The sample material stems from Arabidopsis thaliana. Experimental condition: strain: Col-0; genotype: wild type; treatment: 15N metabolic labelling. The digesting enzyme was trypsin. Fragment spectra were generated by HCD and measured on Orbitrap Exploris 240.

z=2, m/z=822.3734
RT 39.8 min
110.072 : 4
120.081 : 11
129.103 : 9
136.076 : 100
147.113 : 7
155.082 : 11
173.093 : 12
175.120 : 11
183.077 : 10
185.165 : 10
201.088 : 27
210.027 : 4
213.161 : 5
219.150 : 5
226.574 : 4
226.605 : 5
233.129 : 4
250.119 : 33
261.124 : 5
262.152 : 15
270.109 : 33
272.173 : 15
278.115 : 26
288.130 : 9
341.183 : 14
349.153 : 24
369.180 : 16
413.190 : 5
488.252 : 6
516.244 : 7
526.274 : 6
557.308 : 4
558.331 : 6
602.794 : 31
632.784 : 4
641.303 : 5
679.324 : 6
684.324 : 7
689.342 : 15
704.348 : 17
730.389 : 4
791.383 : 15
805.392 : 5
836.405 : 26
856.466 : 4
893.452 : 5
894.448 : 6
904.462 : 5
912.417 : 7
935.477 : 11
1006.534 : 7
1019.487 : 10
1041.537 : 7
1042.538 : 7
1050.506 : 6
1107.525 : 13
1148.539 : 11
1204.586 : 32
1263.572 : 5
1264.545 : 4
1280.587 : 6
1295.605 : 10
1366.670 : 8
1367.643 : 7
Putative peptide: NYAFEDISPEETTK (firm, 99%)
Chemical formula: C72H106N16O28
Monoisotopic mass: 1642.7362 Da
Error: -2.4 ppm
Backbone bonds with an ion: 8 of 13
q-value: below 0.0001
Stretches of unproven order: N1-Y2, P9-T13
Ion assignments:
147.113,y1
704.348,y6
791.383,y7
904.462,y8
1019.487,y9
1148.539,y10
1295.605,y11
278.115,b2
349.153,b3
129.103,y1-H2O
250.119,a2
120.081,imm F
136.076,imm Y